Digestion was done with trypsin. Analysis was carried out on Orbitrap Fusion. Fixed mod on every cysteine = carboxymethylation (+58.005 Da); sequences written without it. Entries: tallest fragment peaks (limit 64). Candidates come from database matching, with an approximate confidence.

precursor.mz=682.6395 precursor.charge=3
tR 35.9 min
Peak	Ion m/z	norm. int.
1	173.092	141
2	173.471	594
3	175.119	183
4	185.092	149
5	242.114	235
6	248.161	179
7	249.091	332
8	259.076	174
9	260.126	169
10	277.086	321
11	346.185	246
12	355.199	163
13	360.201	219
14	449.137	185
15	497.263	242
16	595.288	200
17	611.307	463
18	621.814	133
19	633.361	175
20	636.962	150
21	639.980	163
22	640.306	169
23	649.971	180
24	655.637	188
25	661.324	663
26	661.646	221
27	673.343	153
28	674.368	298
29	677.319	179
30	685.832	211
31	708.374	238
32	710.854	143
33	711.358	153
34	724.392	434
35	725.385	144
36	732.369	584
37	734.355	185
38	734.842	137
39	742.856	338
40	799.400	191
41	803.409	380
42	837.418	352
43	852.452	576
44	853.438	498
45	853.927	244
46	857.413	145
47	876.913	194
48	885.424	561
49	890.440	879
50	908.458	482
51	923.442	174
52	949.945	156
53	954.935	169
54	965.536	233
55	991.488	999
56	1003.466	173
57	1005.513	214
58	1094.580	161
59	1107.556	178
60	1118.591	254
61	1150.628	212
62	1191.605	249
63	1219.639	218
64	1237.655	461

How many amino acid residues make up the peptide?
Number of residues: 17.

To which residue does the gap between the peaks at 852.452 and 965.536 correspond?
Spacing 113.084 -> leucine or isoleucine (L/I), residue mass 113.084.

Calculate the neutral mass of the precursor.
The m/z less the proton mass (1.00728), all multiplied by 3, is 2044.897 Da.

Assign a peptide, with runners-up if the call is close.
M[Oxidation]EGDLNEM[Oxidation]EIQLNHANR [high]

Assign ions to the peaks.
y7	852.45
y15++	885.42
y5	611.31
y6	724.39
y12++	742.86
a2	249.09
b2	277.09
y4	497.26
y8	965.54
y3	360.20
y11++	685.83
y15-NH3++	876.91
y13++	799.40
b4	449.14
y1	175.12
y11-NH3++	677.32
b2-H2O	259.08
y9	1094.58
y16++	949.95
y12-CH4SO++ 13C	711.36
y12-CH4SO++	710.85

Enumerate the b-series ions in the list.
b2 and b4.

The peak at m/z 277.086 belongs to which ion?
What appears at m/z 277.086 is b2, namely the first 2 residues (ME), charge 1+.

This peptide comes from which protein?
Myosin-2 (MYH2, Q9TV63), residues 1622 to 1638; the same sequence is also encoded elsewhere (other genes: 12).